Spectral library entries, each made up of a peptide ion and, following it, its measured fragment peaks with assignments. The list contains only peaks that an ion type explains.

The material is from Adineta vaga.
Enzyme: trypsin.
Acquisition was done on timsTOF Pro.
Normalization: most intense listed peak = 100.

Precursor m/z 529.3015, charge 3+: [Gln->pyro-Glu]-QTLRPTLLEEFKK
(326.169, 15) "b3"
(331.688, 7) "b6-H2O²⁺"
(422.277, 12) "y3"
(482.273, 23) "b4"
(551.318, 14) "y4"
(630.874, 9) "y10²⁺"
(652.381, 19) "a6"
(662.359, 31) "b6-H2O"
(680.368, 100) "b6"
(765.463, 32) "a7"
(775.449, 14) "b7-H2O"
(793.455, 89) "b7"
(906.543, 14) "b8"
ID confidence: 99%

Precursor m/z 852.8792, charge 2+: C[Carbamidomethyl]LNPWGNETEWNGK
(246.127, 41) "a2"
(274.123, 37) "b2"
(284.142, 6) "internal-PW"
(301.152, 6) "y3-NH3"
(318.176, 9) "y3"
(360.171, 8) "a3"
(388.166, 100) "b3"
(398.182, 8) "internal-NPW"
(455.201, 10) "internal-NPWG"
(485.217, 11) "b4"
(487.221, 7) "y4-NH3"
(504.258, 40) "y4"
(633.304, 6) "y5"
(643.299, 15) "a5"
(654.270, 6) "b5-NH3"
(659.295, 70) "y11²⁺"
(671.299, 15) "b5"
(707.314, 7) "y12-H2O²⁺"
(707.811, 8) "y12-NH3²⁺"
(708.314, 9) "y12-NH3²⁺ M+1"
(711.297, 7) "b6-NH3"
(716.319, 61) "y12²⁺"
(728.315, 9) "b6"
(734.350, 26) "y6"
(825.331, 7) "b7-NH3"
(842.355, 10) "b7"
(844.360, 45) "p-NH3²⁺"
(863.388, 25) "y7"
(960.409, 5) "y8-NH3"
(977.440, 16) "y8"
(1034.456, 57) "y9"
(1220.543, 7) "y10"
(1317.587, 75) "y11"
(1431.619, 10) "y12"
ID confidence: 99%

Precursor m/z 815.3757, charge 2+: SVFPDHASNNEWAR
(542.752, 9) "y9²⁺"
(543.251, 11) "y9²⁺ M+1"
(639.785, 15) "y11-H2O²⁺"
(640.278, 9) "y11-NH3²⁺"
(648.792, 100) "y11²⁺"
(655.319, 4) "a6"
(683.315, 20) "b6"
(722.326, 63) "y12²⁺"
(754.354, 7) "b7"
(789.366, 9) "y6"
(806.369, 12) "p-H2O²⁺"
(876.393, 30) "y7"
(947.436, 18) "y8"
(1084.486, 9) "y9"
(1198.513, 6) "b11"
(1199.521, 7) "y10"
(1296.568, 21) "y11"
ID confidence: 99%

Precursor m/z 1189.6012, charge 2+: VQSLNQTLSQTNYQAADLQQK
(228.137, 11) "b2"
(315.170, 11) "b3"
(329.184, 11) "internal-QSL"
(428.248, 10) "b4"
(516.316, 33) "y4"
(631.317, 21) "y11-H2O²⁺"
(631.346, 68) "y5"
(653.326, 16) "b6-NH3"
(670.352, 49) "b6"
(702.382, 81) "y6"
(771.397, 20) "b7"
(773.422, 25) "y7"
(866.478, 28) "b8-H2O"
(867.469, 11) "b8-NH3"
(884.474, 84) "b8"
(901.473, 27) "y8"
(953.514, 11) "b9-H2O"
(971.506, 18) "b9"
(975.980, 10) "y17²⁺"
(1032.529, 35) "y18²⁺"
(1064.539, 24) "y9"
(1076.031, 15) "y19²⁺"
(1178.579, 20) "y10"
(1180.592, 34) "p-H2O²⁺"
(1181.096, 100) "p-NH3²⁺"
(1279.640, 26) "y11"
(1494.706, 9) "y13"
ID confidence: 99%

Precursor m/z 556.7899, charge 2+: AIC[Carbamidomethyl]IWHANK
(246.128, 17) "internal-IC[Carbamidomethyl]-CO"
(261.156, 7) "y2"
(274.124, 13) "internal-IC[Carbamidomethyl]"
(323.148, 5) "internal-HAN"
(324.147, 22) "internal-WH"
(332.194, 14) "y3"
(345.160, 22) "b3"
(395.183, 14) "internal-WHA"
(437.230, 10) "internal-IWH"
(451.243, 8) "y4-H2O"
(452.227, 14) "y4-NH3"
(456.216, 6) "y7-NH3²⁺"
(458.246, 7) "b4"
(460.201, 11) "internal-C[Carbamidomethyl]IW"
(464.728, 24) "y7²⁺"
(469.253, 54) "y4"
(508.267, 6) "internal-IWHA"
(509.226, 4) "internal-WHAN"
(521.271, 6) "y8²⁺"
(597.261, 29) "internal-C[Carbamidomethyl]IWH"
(638.306, 21) "y5-NH3"
(655.332, 74) "y5"
(751.395, 5) "y6-NH3"
(753.388, 5) "a6"
(768.414, 50) "y6"
(781.384, 6) "b6"
(852.417, 5) "b7"
(911.423, 19) "y7-NH3"
(928.444, 100) "y7"
ID confidence: 99%